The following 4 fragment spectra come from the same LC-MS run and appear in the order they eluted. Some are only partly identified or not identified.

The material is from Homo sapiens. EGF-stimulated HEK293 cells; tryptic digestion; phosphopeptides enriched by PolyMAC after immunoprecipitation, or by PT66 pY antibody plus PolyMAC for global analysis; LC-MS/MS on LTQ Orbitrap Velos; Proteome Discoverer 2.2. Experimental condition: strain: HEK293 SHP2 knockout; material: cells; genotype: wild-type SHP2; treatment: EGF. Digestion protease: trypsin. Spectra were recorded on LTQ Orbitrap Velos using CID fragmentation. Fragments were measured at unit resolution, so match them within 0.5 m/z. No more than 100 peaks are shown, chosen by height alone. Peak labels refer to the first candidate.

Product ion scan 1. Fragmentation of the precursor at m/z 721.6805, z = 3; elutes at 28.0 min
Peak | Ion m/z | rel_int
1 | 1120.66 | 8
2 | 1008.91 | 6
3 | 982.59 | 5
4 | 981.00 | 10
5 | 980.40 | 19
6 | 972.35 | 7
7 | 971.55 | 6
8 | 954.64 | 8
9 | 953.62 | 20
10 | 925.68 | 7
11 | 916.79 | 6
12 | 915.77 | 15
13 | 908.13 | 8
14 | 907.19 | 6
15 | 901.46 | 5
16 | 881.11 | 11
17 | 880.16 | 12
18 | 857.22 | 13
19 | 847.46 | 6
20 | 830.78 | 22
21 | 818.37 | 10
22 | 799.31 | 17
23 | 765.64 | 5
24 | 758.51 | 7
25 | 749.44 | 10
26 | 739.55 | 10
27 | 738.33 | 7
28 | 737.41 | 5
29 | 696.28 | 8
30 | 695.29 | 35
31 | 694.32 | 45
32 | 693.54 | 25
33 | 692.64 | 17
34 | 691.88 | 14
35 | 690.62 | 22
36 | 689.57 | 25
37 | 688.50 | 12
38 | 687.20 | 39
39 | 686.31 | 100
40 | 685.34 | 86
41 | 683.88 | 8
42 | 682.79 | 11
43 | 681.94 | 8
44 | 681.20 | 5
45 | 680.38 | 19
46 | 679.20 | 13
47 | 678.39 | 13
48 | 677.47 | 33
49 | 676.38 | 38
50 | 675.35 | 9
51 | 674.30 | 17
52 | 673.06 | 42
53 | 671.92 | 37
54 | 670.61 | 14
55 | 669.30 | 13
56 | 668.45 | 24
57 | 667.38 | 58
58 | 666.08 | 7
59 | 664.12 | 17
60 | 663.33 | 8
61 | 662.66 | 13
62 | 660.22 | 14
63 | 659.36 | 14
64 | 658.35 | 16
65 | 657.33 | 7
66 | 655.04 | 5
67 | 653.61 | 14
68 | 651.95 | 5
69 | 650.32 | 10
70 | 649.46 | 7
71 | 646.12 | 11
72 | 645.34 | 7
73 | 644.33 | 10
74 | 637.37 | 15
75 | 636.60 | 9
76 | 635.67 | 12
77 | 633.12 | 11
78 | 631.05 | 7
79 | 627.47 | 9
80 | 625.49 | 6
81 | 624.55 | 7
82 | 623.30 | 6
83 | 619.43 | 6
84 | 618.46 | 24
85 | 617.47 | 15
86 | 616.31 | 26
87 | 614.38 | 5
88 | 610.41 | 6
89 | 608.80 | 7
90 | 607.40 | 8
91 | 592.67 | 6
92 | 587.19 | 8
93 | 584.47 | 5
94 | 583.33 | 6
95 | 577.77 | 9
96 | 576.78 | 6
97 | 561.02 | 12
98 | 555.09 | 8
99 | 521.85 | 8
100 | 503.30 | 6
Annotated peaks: 521.85 y10++ | 561.02 b11++ | 673.06 b13++ | 737.41 b14++ | 749.44 y14++ | 818.37 y8 | 880.16 b17++ | 953.62 y18++ | 1120.66 b11
Candidate: AGQGHDVLRADSHEGEVAEGK at M+1 [very likely]

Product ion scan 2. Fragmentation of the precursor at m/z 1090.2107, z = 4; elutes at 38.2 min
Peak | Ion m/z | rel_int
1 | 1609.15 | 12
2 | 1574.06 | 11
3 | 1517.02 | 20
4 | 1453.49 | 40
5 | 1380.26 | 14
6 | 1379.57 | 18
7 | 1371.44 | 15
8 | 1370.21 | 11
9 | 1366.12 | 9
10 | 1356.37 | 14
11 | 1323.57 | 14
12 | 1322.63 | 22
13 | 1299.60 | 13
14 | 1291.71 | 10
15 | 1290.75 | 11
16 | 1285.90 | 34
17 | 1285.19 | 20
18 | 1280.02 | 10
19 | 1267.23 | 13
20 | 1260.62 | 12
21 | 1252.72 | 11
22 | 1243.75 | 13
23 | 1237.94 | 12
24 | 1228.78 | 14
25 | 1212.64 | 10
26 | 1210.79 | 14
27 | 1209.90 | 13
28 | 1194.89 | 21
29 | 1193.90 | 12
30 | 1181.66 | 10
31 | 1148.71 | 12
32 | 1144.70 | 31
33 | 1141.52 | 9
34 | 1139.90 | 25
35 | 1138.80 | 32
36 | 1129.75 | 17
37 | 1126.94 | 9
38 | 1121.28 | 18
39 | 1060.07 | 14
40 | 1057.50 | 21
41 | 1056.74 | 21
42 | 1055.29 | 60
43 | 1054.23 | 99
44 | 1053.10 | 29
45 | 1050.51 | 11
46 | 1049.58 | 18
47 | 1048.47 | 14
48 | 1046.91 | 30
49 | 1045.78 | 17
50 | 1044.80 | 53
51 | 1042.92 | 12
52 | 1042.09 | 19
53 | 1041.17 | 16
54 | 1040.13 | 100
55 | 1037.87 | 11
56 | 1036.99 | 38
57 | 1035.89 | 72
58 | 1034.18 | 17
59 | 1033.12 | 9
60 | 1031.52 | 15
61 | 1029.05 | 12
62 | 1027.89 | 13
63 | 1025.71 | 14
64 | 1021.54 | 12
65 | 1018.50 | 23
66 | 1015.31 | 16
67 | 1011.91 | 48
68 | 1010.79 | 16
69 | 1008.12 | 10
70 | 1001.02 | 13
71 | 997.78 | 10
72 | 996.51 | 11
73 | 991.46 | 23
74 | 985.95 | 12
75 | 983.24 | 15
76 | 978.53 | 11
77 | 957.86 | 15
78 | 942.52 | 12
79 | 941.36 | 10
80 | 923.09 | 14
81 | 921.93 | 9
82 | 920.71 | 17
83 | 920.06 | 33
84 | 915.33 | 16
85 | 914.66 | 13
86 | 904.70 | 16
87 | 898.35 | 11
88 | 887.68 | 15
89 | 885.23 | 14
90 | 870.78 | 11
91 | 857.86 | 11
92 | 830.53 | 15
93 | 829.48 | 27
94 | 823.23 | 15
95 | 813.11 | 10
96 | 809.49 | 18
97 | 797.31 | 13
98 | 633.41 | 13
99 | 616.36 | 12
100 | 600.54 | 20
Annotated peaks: 633.41 y5 | 809.49 b14++ or y14-H3PO4++ | 829.48 y7 | 830.53 y7 isotope | 887.68 b16++ | 920.06 b25+++ | 923.09 b17++ | 996.51 y8 | 1011.91 b27+++ | 1129.75 b20++ | 1285.90 b23++ | 1453.49 y12 | 1517.02 b27++ | 1574.06 b28++
Candidate: GEFEHSETREGETQGVAFEHESPADFQNSQS[Phospho]PVQDQDK at M+1 [likely] / GEFEHSETREGETQGVAFEHESPADFQNS[Phospho]QSPVQDQDK at M+1 [long shot] / GEFEHSETREGETQGVAFEHES[Phospho]PADFQNSQSPVQDQDK at M+1 [long shot]

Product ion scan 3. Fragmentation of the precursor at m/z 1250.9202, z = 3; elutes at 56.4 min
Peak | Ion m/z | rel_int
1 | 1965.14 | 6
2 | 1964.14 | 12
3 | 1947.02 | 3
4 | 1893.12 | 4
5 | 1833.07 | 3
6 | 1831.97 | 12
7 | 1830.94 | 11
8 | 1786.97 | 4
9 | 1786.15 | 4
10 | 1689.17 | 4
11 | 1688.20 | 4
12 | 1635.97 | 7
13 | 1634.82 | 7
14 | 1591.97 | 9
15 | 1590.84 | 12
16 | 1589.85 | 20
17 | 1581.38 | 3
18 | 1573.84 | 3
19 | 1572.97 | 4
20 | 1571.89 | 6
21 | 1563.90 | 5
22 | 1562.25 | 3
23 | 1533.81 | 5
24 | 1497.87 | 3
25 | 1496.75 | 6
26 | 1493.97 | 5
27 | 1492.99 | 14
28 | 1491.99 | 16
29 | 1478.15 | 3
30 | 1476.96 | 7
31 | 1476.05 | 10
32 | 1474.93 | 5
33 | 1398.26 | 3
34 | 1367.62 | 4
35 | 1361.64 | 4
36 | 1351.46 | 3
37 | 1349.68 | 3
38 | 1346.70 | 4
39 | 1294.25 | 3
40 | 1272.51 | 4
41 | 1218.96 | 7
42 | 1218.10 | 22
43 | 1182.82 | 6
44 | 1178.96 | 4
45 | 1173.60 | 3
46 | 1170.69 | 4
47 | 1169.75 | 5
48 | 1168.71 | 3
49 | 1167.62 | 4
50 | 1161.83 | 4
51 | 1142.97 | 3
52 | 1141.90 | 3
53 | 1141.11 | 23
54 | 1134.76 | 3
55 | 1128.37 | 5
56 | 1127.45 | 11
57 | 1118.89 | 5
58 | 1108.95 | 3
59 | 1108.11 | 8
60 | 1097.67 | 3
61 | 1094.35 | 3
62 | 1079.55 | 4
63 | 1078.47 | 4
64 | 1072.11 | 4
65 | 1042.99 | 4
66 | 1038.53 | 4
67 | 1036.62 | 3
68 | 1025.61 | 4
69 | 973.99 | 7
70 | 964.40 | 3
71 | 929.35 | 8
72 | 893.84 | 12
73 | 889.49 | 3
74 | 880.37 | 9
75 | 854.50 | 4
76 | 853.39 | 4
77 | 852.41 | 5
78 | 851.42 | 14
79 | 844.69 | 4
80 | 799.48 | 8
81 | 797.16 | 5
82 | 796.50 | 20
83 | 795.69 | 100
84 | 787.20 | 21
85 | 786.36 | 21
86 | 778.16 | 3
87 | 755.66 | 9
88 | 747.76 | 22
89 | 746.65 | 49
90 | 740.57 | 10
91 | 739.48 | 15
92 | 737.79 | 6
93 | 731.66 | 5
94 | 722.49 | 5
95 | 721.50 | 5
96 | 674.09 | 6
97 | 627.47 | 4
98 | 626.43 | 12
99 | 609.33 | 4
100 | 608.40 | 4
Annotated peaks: 608.40 y5-H2O | 626.43 y5 | 627.47 y5 isotope | 721.50 y6-H2O | 739.48 y6 | 746.65 y12++ | 795.69 y13++ | 799.48 b7 | 854.50 y7 | 893.84 y15++ | 929.35 y16++ | 1079.55 y8-H2O | 1097.67 y8 | 1127.45 y20++ | 1349.68 b11-H2O | 1367.62 b11 | 1476.05 y25++ | 1562.25 b27++ | 1571.89 y13-H2O | 1572.97 y13-H2O isotope | 1589.85 y13 | 1590.84 y13 isotope
Candidate: LTDPKEDPIY[Phospho]DEPEGLAPVPPQGLY[Phospho]DLPREPK at M+2 [very likely]

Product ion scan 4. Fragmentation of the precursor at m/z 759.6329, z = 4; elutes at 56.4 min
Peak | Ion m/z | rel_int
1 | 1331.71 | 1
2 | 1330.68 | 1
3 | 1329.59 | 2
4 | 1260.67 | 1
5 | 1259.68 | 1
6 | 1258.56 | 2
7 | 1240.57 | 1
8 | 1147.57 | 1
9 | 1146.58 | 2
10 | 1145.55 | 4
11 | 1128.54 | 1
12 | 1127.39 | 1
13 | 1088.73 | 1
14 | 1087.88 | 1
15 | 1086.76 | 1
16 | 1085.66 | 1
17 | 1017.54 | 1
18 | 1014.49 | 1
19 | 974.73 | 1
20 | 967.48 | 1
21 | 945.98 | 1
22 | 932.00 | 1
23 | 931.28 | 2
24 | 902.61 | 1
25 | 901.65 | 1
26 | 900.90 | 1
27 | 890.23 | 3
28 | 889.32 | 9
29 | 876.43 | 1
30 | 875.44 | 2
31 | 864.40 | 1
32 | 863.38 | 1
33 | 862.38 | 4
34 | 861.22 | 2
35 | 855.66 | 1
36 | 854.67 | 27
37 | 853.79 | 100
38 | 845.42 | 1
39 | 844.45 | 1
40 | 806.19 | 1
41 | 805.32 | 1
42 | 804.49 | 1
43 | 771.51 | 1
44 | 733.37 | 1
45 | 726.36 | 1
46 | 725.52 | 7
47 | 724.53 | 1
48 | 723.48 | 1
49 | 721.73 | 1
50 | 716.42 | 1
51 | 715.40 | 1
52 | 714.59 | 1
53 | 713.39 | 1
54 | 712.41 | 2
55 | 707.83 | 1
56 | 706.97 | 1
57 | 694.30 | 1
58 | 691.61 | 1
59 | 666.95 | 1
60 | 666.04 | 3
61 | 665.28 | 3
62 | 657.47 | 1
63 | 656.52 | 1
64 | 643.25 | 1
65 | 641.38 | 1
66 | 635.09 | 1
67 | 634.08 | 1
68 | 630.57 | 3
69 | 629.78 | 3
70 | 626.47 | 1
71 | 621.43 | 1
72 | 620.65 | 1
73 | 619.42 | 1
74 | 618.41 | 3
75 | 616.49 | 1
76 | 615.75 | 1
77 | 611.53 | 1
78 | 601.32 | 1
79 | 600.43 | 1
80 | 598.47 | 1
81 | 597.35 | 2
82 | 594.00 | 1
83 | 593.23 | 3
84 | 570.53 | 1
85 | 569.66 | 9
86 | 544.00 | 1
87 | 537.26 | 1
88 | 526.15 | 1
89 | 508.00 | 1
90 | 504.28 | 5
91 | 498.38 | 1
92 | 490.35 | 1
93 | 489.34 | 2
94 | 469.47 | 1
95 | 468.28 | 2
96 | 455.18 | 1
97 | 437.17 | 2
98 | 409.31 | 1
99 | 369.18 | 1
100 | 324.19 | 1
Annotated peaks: 504.28 y13+++ | 569.66 y15+++ | 593.23 y16+++ | 618.41 b5 | 619.42 b5 isotope | 629.78 b11++ | 853.79 y15++ | 862.38 b7 | 863.38 b7 isotope | 889.32 y16++ | 1145.55 b10 | 1146.58 b10 isotope | 1329.59 b12 | 1330.68 b12 isotope
Candidate: EDPIYDEPEGLAPVPPQGLYDLPREPK at M+1 [very likely]